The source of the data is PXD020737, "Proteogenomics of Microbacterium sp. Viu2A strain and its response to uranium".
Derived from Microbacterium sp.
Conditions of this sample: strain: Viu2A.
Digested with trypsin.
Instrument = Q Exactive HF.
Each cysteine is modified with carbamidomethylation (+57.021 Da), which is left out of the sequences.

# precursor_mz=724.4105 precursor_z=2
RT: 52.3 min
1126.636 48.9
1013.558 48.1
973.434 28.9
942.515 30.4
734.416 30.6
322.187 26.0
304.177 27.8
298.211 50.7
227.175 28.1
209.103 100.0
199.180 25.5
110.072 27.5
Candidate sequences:
1. HAILAHAPVLYSR 90%
Modified residues: none | Chemical formula: C67H106N20O16 | Error: -2.2 ppm | Cleavages seen: 5 of 12 | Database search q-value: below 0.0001 | Order not shown by the fragments: H1-A2, H6-A7, P8-R13
Fragment annotation:
734.416 y6
942.515 y8
1013.558 y9
1126.636 y10
209.103 b2
322.187 b3
304.177 b3-H2O
199.180 internal-IL-CO
227.175 internal-IL
298.211 internal-AIL
110.072 immonium H